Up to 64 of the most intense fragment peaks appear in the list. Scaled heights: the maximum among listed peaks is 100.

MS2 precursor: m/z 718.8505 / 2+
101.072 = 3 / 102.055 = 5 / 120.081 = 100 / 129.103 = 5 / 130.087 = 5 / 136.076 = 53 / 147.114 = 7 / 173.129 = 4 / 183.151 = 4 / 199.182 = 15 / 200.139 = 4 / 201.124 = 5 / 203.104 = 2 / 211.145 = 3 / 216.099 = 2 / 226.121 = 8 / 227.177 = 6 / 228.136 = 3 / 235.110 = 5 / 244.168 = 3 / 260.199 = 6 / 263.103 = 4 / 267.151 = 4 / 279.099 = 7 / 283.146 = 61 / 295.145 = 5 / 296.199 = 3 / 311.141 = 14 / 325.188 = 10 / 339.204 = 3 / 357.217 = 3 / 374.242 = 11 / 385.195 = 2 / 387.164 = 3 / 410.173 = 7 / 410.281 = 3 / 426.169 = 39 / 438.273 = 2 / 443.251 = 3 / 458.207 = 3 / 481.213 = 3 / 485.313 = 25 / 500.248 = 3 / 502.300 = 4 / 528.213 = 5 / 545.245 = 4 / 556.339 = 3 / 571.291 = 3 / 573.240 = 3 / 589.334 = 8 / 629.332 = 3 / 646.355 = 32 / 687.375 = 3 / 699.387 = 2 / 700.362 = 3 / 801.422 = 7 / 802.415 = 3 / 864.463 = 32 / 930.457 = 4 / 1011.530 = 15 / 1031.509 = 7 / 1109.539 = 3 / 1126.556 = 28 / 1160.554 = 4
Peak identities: immonium Q at 101.072; immonium F at 120.081; y1-H2O+ at 129.103; y1-NH3+ at 130.087; immonium Y at 136.076; y1+ at 147.114; int NL-CO at 200.139; int SQ at 216.099; int NL at 228.136; int DF-CO at 235.110; y2+ at 260.199; int DF at 263.103; int FF-CO at 267.151; int YD at 279.099; a2+ at 283.146; int FF at 295.145; b2+ at 311.141; y3-NH3+ at 357.217; y3+ at 374.242; int GSQN at 387.164; int DFF at 410.173; b3+ at 426.169; int DFFA at 481.213; y4+ at 502.300; a4+ at 545.245; b4+ at 573.240; y5+ at 589.334; y6-NH3+ at 629.332; y6+ at 646.355; y7-H2O+ at 699.387; y7-NH3+ at 700.362; y8+ at 864.463; y9+ at 1011.530; y10-NH3+ at 1109.539; y10+ at 1126.556
Plausible peptides:
- FYDFFAGSQNLK	99%
PTMs: none
Molecular formula: C69H93N15O19
Monoisotopic mass: 1435.6772 Da
Intensity explained: 76%
Bonds covered: 9 of 11
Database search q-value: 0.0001
From protein: Glycerol-3-phosphate dehydrogenase, mitochondrial (GUT2, P32191)

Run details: The sample was sourced from Saccharomyces cerevisiae. The sample: material: mitochondria; genotype: fmp40 deletion; method: Orbitrap Exploris 480, DDA positive mode. Proteins were proteolysed with trypsin. Fragmentation used: HCD.